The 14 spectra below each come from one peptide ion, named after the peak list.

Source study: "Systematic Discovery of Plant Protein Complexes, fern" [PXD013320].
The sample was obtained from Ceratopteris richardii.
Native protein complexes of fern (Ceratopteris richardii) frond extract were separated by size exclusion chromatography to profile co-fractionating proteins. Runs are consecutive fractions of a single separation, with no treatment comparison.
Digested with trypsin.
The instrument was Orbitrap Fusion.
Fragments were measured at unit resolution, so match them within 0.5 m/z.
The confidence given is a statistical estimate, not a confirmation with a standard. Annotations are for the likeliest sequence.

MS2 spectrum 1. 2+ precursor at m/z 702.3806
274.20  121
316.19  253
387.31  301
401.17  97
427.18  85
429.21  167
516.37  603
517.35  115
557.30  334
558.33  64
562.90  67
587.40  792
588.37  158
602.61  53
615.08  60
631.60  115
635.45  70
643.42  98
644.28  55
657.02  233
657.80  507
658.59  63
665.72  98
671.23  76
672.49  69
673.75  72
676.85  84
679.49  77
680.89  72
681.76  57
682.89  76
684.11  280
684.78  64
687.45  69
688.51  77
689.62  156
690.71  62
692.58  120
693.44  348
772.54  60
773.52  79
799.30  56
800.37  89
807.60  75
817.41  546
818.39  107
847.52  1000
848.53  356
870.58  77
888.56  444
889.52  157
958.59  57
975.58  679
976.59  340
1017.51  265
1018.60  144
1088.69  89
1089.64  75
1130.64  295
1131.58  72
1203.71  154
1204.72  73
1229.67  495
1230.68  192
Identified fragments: y(2) 274.20, b(3) 316.19, y(3) 387.31, a(4) 401.17, b(4) 429.21, y(4) 516.37, y(4) isotope 517.35, b(5) 557.30, b(5) isotope 558.33, y(5) 587.40, y(5) isotope 588.37, y(10)^2 602.61, b(6)-NH3 687.45, p-H2O^2 693.44, b(7)-NH3 800.37, b(7) 817.41, b(7) isotope 818.39, y(7) 847.52, y(7) isotope 848.53, b(8)-H2O 870.58, b(8) 888.56, b(8) isotope 889.52, y(8)-NH3 958.59, y(8) 975.58, y(8) isotope 976.59, b(9) 1017.51, b(9) isotope 1018.60, y(9) 1088.69, y(9) isotope 1089.64, b(10) 1130.64, b(10) isotope 1131.58, y(10) 1203.71, y(10) isotope 1204.72, b(11) 1229.67, b(11) isotope 1230.68
Candidate: AEDLQFLAELVR (almost certain, 99%)
Modifications: none
Measured neutral mass: 1402.747 Da

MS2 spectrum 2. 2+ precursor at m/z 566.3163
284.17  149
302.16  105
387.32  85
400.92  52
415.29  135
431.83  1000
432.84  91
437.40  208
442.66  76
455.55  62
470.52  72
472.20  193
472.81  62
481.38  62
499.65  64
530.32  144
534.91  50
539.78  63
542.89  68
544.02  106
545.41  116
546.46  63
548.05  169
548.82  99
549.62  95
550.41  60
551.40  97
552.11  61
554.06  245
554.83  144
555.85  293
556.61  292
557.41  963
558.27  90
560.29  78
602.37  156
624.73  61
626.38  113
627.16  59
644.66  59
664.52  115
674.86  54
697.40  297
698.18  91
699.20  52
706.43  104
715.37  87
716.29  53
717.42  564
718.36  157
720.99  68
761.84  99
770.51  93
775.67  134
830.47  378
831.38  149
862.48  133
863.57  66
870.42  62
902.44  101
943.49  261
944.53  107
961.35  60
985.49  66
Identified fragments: b(3)-H2O 284.17, b(3) 302.16, a(4) 387.32, b(4) 415.29, b(5) 530.32, y(5) 545.41, p-H2O^2 557.41, y(6) 602.37, b(7)-H2O 626.38, y(7) 717.42, y(7) isotope 718.36, y(8) 830.47, y(8) isotope 831.38, b(9) 870.42, y(9) 943.49, y(9) isotope 944.53, b(10) 985.49
Candidate: STLIDGGLLDK (almost certain, 99%)
Modifications: none
Measured neutral mass: 1130.618 Da

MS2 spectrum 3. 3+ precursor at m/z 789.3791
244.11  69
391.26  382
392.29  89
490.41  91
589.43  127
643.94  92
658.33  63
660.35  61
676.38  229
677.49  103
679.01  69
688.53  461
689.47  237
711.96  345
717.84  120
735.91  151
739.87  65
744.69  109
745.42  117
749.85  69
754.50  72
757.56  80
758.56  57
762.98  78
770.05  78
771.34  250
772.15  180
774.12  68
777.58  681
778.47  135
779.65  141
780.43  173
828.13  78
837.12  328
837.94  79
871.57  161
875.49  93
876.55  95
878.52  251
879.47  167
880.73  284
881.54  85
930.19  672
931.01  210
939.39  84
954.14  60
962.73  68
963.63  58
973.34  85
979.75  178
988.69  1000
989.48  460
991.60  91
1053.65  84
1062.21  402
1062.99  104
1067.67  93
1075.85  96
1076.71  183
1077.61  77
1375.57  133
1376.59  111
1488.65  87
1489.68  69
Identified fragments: y(2) 244.11, y(3) 391.26, y(3) isotope 392.29, y(4) 490.41, y(5) 589.43, b(13)-H2O^2 643.94, b(7) 658.33, y(6) 676.38, y(6) isotope 677.49, b(14)^2 688.53, b(15)-H2O^2 735.91, b(15)^2 744.69, y(7) 777.58, y(7) isotope 778.47, b(17)-H2O^2 837.12, y(8) 878.52, y(8) isotope 879.47, b(19)-H2O^2 930.19, b(19)^2 939.39, y(18)-H2O^2 954.14, b(10) 973.34, b(20)-H2O^2 979.75, b(20)^2 988.69, y(9) 991.60, b(21)^2 1062.21, y(20)^2 1075.85, b(14) 1375.57, b(14) isotope 1376.59, b(15) 1488.65, b(15) isotope 1489.68
Candidate: GSAPESEEGETTEALTTSVVFPK (almost certain, 99%)
Modifications: none
Measured neutral mass: 2365.115 Da

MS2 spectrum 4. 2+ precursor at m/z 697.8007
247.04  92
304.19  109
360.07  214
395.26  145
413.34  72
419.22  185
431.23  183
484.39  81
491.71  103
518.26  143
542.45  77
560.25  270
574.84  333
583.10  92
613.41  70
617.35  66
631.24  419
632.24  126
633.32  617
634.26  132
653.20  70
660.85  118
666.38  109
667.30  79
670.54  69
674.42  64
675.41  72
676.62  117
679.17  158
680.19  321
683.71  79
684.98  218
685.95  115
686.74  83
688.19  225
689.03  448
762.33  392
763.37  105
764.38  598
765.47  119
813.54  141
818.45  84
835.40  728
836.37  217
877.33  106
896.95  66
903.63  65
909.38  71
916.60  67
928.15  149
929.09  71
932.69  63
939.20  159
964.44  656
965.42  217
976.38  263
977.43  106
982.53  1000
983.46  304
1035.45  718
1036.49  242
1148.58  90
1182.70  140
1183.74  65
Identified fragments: b(2) 247.04, y(2) 304.19, b(3) 360.07, b(4)-H2O 413.34, y(3) 419.22, b(4) 431.23, y(4) 518.26, b(5) 560.25, y(10)^2 574.84, b(6)-H2O 613.41, b(6) 631.24, b(6) isotope 632.24, y(5) 633.32, y(5) isotope 634.26, p-H2O^2 689.03, b(7) 762.33, b(7) isotope 763.37, y(6) 764.38, y(6) isotope 765.47, y(7) 835.40, y(7) isotope 836.37, b(8) 877.33, y(8) 964.44, y(8) isotope 965.42, b(9) 976.38, b(9) isotope 977.43, y(9) 1035.45, y(9) isotope 1036.49, y(10) 1148.58
Candidate: DMLAEAMDVDER (almost certain, 99%)
Modifications: none
Measured neutral mass: 1393.587 Da

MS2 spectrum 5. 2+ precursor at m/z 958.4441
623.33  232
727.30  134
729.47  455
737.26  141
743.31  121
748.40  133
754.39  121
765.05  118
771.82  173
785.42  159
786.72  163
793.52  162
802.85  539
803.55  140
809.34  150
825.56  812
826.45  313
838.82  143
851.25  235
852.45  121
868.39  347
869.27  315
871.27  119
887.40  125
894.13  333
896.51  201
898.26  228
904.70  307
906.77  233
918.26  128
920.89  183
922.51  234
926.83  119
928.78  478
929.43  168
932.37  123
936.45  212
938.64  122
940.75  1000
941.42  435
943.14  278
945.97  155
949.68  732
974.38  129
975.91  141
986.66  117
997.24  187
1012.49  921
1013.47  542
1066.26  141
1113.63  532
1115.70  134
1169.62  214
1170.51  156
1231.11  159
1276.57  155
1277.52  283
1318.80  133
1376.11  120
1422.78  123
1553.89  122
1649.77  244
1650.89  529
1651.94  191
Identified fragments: y(6) 729.47, b(6)-H2O 785.42, b(6) 803.55, y(14)^2 825.56, y(15)^2 894.13, b(7) 904.70, p-H2O^2 949.68, y(9) 1012.49, y(9) isotope 1013.47, y(10) 1113.63, b(10)-H2O 1169.62, b(10)-H2O isotope 1170.51, y(11) 1276.57, y(14) 1649.77
Candidate: EHPEFYTPGEPSLEQR (almost certain, 99%)
Modifications: none
Measured neutral mass: 1914.874 Da

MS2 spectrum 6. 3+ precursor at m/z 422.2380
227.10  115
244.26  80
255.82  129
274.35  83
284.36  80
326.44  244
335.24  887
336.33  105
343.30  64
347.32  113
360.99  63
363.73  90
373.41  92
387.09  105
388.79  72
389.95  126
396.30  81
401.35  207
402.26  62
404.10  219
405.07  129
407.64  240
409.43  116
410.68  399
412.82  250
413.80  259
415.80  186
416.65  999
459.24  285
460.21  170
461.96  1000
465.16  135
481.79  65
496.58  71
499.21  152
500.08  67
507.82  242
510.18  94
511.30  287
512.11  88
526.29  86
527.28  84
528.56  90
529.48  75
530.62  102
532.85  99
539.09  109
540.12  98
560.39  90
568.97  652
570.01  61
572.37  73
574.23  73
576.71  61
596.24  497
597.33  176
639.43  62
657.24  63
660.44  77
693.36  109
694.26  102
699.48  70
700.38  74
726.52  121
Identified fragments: b(2)-NH3 227.10, b(2) 244.26, y(2) 274.35, b(3) 343.30, y(6)^2 363.73, y(3) 373.41, p-H2O^3 416.65, y(8)^2 461.96, y(4) 510.18, y(9)^2 511.30, y(10)^2 568.97, y(5) 639.43, y(6) 726.52
Candidate: KDVPVSEHVVR (almost certain, 99%)
Modifications: none
Measured neutral mass: 1263.692 Da

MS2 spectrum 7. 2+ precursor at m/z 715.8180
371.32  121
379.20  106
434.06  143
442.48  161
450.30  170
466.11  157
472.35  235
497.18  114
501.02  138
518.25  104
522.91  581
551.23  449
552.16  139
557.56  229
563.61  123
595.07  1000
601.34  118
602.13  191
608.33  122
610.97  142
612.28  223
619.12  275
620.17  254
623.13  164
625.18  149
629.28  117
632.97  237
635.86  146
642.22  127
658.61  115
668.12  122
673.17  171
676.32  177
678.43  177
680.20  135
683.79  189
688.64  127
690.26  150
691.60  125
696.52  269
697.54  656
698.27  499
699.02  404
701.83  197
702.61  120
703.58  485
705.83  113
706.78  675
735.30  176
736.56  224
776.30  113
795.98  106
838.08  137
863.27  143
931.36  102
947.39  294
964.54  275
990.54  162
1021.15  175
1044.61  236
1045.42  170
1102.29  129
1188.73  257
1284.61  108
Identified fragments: y(10)^2 522.91, y(11)^2 551.23, y(5) or b(6)-H2O 563.61, y(12)^2 595.07, y(6) 678.43, b(7) 696.52, p-H2O^2 706.78, y(7) or b(8)-H2O 735.30, y(9) 947.39, y(10) 1044.61, y(10) isotope 1045.42, y(12) 1188.73, b(13) 1284.61
Candidate: EISGPPDGDESAEK (almost certain, 99%)
Modifications: none
Measured neutral mass: 1429.621 Da

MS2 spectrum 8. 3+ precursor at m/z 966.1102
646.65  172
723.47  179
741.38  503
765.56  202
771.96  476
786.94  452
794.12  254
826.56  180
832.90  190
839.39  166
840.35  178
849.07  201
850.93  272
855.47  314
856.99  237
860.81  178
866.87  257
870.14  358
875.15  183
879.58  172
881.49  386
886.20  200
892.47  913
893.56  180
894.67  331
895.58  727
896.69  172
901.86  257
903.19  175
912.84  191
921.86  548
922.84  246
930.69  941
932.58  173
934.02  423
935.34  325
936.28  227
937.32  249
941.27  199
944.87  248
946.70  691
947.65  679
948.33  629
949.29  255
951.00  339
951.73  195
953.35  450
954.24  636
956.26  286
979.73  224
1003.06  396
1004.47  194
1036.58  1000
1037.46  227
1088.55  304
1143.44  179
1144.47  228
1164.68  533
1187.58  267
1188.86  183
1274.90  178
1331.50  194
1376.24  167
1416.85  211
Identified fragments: b(15)-H2O^2 794.12, y(18)^2 855.47, b(16)^2 866.87, y(8) 892.47, y(8) isotope 893.56, b(17)^2 895.58, y(9) 979.73, b(20)^2 1003.06, y(10) 1036.58, y(10) isotope 1037.46, b(9) 1088.55, y(12) 1164.68, b(10) 1187.58, b(12) 1331.50
Candidate: M[Oxidation]VALFDHEEVGSDSAQGAGSPAMFDALK (highly likely, 90%)
Modifications: oxidation on M1
Measured neutral mass: 2895.309 Da

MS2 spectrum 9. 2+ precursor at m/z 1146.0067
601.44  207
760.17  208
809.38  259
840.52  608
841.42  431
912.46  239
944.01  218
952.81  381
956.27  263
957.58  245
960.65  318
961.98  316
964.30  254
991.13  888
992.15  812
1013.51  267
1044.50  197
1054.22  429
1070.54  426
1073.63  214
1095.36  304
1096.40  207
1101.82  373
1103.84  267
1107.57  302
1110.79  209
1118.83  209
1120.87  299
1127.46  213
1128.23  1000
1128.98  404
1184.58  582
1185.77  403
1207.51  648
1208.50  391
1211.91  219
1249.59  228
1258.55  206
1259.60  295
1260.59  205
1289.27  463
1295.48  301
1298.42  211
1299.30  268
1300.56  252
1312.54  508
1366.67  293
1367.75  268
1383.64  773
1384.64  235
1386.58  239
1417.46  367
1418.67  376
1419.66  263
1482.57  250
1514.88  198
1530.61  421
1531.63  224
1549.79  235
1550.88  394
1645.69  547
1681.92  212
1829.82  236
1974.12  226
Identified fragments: y(6) 809.38, y(17)^2 1054.22, y(8) 1070.54, b(10) 1107.57, y(18)^2 1110.79, y(9) 1184.58, y(9) isotope 1185.77, y(10) 1312.54, y(11)-NH3 1366.67, y(11)-NH3 isotope 1367.75, y(11) 1383.64, y(11) isotope 1384.64, y(12) 1530.61, y(12) isotope 1531.63, y(13) 1645.69, y(15) 1829.82
Candidate: ALYNALDFAQNNFDNEM[Oxidation]ER (almost certain, 99%)
Modifications: oxidation on M17
Measured neutral mass: 2289.999 Da

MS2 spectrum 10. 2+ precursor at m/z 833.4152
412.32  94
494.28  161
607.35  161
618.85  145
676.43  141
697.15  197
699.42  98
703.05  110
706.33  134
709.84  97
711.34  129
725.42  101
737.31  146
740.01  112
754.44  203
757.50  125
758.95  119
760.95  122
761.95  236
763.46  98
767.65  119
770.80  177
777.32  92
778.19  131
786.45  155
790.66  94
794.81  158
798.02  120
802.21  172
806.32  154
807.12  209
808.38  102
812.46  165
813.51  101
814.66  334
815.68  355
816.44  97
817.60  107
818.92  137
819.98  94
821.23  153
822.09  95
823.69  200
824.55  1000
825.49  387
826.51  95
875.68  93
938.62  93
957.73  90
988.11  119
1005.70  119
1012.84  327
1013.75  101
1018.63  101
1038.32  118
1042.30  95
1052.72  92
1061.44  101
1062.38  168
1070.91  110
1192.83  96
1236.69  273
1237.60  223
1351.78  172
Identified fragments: b(4)-H2O 412.32, y(4) 494.28, y(5) 607.35, y(11)^2 618.85, y(12)^2 676.43, b(7)-NH3 711.34, y(6) 754.44, p-H2O^2 824.55, y(7) 825.49, y(7) isotope 826.51, y(8) 938.62, y(11) 1236.69, y(11) isotope 1237.60, y(12) 1351.78
Candidate: QSVDPNSIAFLFDGR (almost certain, 99%)
Modifications: none
Measured neutral mass: 1664.816 Da

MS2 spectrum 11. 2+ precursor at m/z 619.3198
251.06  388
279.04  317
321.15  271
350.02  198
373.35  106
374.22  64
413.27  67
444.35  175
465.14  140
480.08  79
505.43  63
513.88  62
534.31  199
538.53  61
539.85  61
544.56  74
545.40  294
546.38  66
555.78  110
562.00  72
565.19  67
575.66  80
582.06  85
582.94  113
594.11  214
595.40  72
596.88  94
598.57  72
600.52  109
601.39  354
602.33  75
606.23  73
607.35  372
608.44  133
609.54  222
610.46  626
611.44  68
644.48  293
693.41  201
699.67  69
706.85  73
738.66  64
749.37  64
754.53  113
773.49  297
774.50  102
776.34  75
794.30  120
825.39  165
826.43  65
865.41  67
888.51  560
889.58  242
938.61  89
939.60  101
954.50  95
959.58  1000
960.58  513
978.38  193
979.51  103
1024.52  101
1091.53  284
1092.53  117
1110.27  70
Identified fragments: a(2) 251.06, b(2) 279.04, b(3) 350.02, y(3) 373.35, y(4) 444.35, b(4) 465.14, y(5) 545.40, y(5) isotope 546.38, y(10)^2 562.00, b(5) 594.11, p-H2O^2 610.46, y(6) 644.48, b(6) 693.41, y(7) 773.49, y(7) isotope 774.50, b(7)-H2O 776.34, b(7) 794.30, b(8) 865.41, y(8) 888.51, y(8) isotope 889.58, y(9) 959.58, y(9) isotope 960.58, b(9) 978.38, b(9) isotope 979.51, b(10) 1091.53, b(10) isotope 1092.53
Candidate: DYADEVTALIK (almost certain, 99%)
Modifications: none
Measured neutral mass: 1236.625 Da

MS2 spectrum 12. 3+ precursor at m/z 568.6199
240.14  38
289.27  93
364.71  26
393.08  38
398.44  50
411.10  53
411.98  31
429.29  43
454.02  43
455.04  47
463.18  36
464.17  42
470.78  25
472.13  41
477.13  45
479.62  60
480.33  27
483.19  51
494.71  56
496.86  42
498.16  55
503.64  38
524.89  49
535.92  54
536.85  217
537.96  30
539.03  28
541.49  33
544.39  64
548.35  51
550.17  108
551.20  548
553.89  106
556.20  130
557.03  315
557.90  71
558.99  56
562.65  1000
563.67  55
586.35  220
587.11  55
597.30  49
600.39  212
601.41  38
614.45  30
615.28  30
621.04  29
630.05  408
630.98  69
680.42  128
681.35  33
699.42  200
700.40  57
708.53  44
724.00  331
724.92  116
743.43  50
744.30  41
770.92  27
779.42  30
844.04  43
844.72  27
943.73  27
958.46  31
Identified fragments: b(2)-H2O 240.14, y(3) 289.27, y(10)^2 536.85, p-H2O^3 562.65, y(11)^2 586.35, y(6) 600.39, y(12)^2 630.05, y(13)^2 680.42, b(13)-H2O^2 699.42, y(14)^2 724.00
Candidate: QESTSVEQSKPVDAAK (almost certain, 99%)
Modifications: none
Measured neutral mass: 1702.838 Da

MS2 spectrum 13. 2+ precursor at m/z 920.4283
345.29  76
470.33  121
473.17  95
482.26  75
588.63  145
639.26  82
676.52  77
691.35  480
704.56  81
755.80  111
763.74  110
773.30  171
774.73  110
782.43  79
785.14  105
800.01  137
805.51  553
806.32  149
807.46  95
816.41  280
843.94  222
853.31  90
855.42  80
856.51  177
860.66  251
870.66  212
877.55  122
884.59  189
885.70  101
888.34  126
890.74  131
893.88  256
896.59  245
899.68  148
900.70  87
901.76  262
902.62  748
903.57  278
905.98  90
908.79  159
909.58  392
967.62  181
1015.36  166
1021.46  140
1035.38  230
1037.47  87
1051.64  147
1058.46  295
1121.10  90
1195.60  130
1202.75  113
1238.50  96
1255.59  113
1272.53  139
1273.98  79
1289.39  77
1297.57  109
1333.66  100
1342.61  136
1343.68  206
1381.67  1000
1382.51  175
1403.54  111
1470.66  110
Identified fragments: a(6) 470.33, y(7)-NH3 691.35, y(16)^2 800.01, y(8) 805.51, y(8) isotope 806.32, y(17)^2 856.51, y(10) 1021.46, b(11) 1035.38, y(12)-NH3 1238.50, y(12) 1255.59, b(14) 1333.66, y(13) 1342.61, y(14) 1470.66
Candidate: GAIGAQSSFTDPSNTSSGR (highly likely, 90%)
Modifications: none
Measured neutral mass: 1838.842 Da

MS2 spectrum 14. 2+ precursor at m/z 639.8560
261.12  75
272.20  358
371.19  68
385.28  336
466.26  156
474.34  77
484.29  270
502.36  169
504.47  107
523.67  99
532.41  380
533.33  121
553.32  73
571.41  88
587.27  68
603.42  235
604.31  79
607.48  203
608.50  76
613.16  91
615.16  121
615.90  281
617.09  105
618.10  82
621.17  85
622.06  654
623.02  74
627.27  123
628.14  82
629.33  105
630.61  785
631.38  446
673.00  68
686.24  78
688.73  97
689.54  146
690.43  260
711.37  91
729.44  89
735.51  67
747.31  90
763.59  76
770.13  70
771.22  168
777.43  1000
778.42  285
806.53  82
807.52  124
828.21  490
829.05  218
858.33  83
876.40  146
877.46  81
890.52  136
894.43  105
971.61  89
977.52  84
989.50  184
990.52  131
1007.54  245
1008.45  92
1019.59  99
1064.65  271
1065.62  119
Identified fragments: y(2) 272.20, b(4)-H2O 371.19, y(3) 385.28, a(5) 474.34, b(5)-H2O 484.29, b(5) 502.36, y(4) 532.41, y(4) isotope 533.33, b(6)-H2O 571.41, y(5) 603.42, y(5) isotope 604.31, p-H2O^2 630.61, y(6) 690.43, b(8)-H2O 729.44, b(8) 747.31, y(7) 777.43, y(7) isotope 778.42, b(9)-H2O 876.40, b(9)-H2O isotope 877.46, y(8) 890.52, b(9) 894.43, y(9) 977.52, b(10)-H2O 989.50, b(10)-H2O isotope 990.52, b(10) 1007.54, b(10) isotope 1008.45, y(10) 1064.65, y(10) isotope 1065.62
Candidate: LTSSISSAFLPR (almost certain, 99%)
Modifications: none
Measured neutral mass: 1277.697 Da